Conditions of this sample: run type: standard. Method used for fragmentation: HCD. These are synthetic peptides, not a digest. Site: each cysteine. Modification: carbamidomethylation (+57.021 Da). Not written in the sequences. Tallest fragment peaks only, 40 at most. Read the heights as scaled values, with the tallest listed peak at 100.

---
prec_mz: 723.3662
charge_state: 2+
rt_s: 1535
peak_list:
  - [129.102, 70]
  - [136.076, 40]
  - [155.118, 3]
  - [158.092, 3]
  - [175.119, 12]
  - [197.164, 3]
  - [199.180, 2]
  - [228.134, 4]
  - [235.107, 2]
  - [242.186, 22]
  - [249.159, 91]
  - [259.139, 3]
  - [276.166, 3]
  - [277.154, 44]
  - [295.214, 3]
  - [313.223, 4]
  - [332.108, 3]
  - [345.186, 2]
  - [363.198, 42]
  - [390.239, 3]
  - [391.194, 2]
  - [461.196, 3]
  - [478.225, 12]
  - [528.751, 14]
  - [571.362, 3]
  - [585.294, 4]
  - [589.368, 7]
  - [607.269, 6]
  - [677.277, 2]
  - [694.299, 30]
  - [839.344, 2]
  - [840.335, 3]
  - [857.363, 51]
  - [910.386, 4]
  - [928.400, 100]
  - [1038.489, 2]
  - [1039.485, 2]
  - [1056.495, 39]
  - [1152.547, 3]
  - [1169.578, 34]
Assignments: y1 at 175.119 | y2 at 276.166 | y3 at 363.198 | y4 at 478.225 | y5 at 607.269 | y6 at 694.299 | y7 at 857.363 | y8 at 928.400 | y9 at 1056.495 | y9^2 at 528.751 | y10 at 1169.578 | y10^2 at 585.294 | b2 at 277.154 | b3 at 390.239 | b5 at 589.368 | y1-NH3 at 158.092 | y3-H2O at 345.186 | y4-NH3 at 461.196 | y6-NH3 at 677.277 | y7-H2O at 839.344 | y7-NH3 at 840.335 | y8-H2O at 910.386 | y9-H2O at 1038.489 | b5-H2O at 571.362 | b10-H2O at 1152.547 | a2 at 249.159 | internal AY at 235.107 | internal LK at 242.186 | internal LKA at 313.223 | internal SED at 332.108 | imm. Y at 136.076 | y9-H2O M+1 at 1039.485
ID: YILKAYSEDSTR, probability 99%
Calculated mass: 1444.7198 Da
Error: -1.4 ppm
Explained intensity: 87%
Precursor neutral mass: 1444.718 Da